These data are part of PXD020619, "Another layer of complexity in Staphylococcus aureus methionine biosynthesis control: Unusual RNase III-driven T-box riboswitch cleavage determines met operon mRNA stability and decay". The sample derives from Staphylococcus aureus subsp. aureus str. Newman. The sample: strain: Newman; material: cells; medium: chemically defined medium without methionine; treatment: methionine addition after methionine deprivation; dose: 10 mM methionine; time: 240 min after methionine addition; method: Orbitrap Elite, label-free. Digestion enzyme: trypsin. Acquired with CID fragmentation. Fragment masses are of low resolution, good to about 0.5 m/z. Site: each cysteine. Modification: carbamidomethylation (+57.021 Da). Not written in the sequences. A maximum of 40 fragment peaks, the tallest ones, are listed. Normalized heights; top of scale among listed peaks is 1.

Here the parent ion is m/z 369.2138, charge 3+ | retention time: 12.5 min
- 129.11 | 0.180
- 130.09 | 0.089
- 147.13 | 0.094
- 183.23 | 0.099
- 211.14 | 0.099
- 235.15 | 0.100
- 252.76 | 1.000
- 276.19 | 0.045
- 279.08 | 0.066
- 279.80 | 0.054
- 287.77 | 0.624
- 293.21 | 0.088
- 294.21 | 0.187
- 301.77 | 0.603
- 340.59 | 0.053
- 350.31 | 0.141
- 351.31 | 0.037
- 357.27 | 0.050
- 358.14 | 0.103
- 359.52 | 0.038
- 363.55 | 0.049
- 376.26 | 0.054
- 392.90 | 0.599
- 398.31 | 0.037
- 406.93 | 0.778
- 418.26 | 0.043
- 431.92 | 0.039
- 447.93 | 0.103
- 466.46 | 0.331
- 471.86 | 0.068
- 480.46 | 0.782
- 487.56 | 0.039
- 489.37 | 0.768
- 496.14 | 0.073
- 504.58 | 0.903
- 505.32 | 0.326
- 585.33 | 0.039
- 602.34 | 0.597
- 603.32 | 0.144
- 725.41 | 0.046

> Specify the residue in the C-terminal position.
Lysine [K].

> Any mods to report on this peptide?
No modifications to list.

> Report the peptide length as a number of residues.
Residue count: 9.

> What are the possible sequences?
{"PNRPHPIFK": "secure, 99%"}

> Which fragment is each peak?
{"252.76": "y4^2", "480.46": "b8^2", "406.93": "b7^2", "301.77": "b5^2", "602.34": "b5", "294.21": "y2", "129.11": "y1-H2O", "603.32": "b5 M+1", "350.31": "b6^2 or b3-H2O", "447.93": "y7^2", "147.13": "y1", "276.19": "y2-H2O", "585.33": "b5-NH3"}

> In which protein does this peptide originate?
CTP synthase (pyrG, A6QIX1), residues 515 to 523.

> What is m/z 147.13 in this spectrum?
That's y1 at m/z 147.13, in other words the last residue (K), charge 1+.

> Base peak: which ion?
Peak at m/z 252.76, assigned y4^2: the last 4 residues (PIFK), charge 2+.